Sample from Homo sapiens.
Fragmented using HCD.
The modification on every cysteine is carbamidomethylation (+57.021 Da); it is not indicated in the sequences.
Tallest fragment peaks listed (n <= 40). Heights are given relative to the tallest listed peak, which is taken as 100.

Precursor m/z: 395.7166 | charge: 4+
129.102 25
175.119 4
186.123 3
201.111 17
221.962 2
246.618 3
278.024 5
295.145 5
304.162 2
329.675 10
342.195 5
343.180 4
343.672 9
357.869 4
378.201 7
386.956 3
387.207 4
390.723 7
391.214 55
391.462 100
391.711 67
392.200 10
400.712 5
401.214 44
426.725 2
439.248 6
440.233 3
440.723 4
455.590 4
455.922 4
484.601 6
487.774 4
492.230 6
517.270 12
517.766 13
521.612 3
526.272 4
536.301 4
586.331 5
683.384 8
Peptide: QSHRPPPPPGKPER (confidence 99%)
Formula: C69H110N24O19
Mass error: -0.4 ppm
Matched intensity: 88%
Source protein: Basic salivary proline-rich protein 4 (PRB4, P10163)
Protein's organism: Homo sapiens
Order taken from the database: H3-R4
Explained peaks: y1 = 175.119; int. GK = 186.123; y3^2+ = 201.111; b4-NH3^2+ = 246.618; b5-NH3^2+ = 295.145; y2 = 304.162; y6^2+ = 342.195; b6-H2O^2+ = 343.180; b6-NH3^2+ = 343.672; y10^3+ = 357.869; y7^2+ = 390.723; precursor-H2O^4+ = 391.214; precursor-NH3^4+ = 391.462; precursor-NH3^4+ 13C = 391.711; b7-NH3^2+ = 392.200; b7^2+ = 400.712; y3 = 401.214; y8^2+ = 439.248; b8-H2O^2+ = 440.233; b8-NH3^2+ = 440.723; y12^3+ = 455.590; y12^3+ 13C = 455.922; y13^3+ = 484.601; y9^2+ = 487.774; b4-NH3 = 492.230; b10-H2O^2+ = 517.270; b10-NH3^2+ = 517.766; b10^2+ = 526.272; y10^2+ = 536.301; y5 = 586.331; y6 = 683.384